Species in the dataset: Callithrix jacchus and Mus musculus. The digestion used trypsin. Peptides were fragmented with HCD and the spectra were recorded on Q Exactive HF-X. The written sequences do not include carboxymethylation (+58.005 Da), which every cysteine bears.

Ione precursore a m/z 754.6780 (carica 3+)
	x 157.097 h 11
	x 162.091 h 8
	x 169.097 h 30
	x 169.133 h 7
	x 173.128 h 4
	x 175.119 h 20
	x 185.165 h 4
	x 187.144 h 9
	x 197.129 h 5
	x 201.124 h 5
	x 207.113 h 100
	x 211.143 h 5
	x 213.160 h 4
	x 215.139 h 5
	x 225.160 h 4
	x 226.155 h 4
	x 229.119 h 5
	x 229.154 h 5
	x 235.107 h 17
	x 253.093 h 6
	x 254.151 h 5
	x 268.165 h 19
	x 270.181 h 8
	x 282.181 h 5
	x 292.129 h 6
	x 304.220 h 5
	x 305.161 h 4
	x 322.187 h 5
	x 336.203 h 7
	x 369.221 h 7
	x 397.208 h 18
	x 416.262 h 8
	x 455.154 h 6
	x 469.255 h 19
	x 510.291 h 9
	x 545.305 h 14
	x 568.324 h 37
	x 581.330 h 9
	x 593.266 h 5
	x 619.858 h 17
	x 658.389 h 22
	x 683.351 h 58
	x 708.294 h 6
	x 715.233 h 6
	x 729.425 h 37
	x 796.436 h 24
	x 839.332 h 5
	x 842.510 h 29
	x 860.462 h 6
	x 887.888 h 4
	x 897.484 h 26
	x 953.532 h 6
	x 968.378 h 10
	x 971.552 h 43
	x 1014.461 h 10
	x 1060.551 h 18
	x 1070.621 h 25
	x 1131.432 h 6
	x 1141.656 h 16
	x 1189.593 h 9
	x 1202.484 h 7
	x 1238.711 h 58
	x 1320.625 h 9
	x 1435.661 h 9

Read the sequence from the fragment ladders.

The precursor ion at m/z 754.6780 carries charge 3+, so its neutral mass is 2261.012 Da.

For the y series, read from the C-terminus and start from water plus a proton (19.018):
y1 175.119: +156.101 = R
y2 322.187: +147.068 = F
y3 469.255: +147.068 = F
y4 568.324: +99.069 = V
y5 683.351: +115.027 = D
y6 796.436: +113.085 = L/I
y7 897.484: +101.048 = T
y8 1060.551: +163.067 = Y
y9 1189.593: +129.042 = E
y10 1320.625: +131.032 = M
y11 1435.661: +115.036 = D
Gap from the last y ion to MH+: 826.36 = an unresolved gap

b series (read from the N-terminus; start 1.007, a proton):
b2 235.107: +234.100 = a gap that may be A + Y, or F + S, or H + P (this step gives no order)
b3 292.129: +57.022 = G
b ion 1202.484: +910.355 = an unresolved gap

The complement of y 1435.661 lies 535.24 from b 292.129: an unresolved gap

Partial sequence: [234.100 Da]G[535.24 Da]DMEYTLDVFFR. I and L are not distinguished.

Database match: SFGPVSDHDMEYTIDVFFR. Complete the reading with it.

SF accounts for the 234.100 gap (calc. 234.100).
PVSDH accounts for the 535.24 gap (calc. 535.239).
Its calculated mass is 2261.010 Da, and the precursor gives 2261.012.

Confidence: 0.99
Peak assignments:
207.113 a2
683.351 y5
568.324 y4
897.484 y7
796.436 y6
175.119 y1
469.255 y3
1060.551 y8
235.107 b2
1014.461 y17^2
1320.625 y10
1435.661 y11
187.144 internal TI-CO
1189.593 y9
169.133 internal PV-CO
1202.484 b11
292.129 b3
253.093 internal DH
455.154 internal SDHD
322.187 y2
201.124 internal ID-CO
229.119 internal ID
254.151 internal GPV
197.129 internal PV
215.139 internal TI
887.888 y14^2
305.161 y2-NH3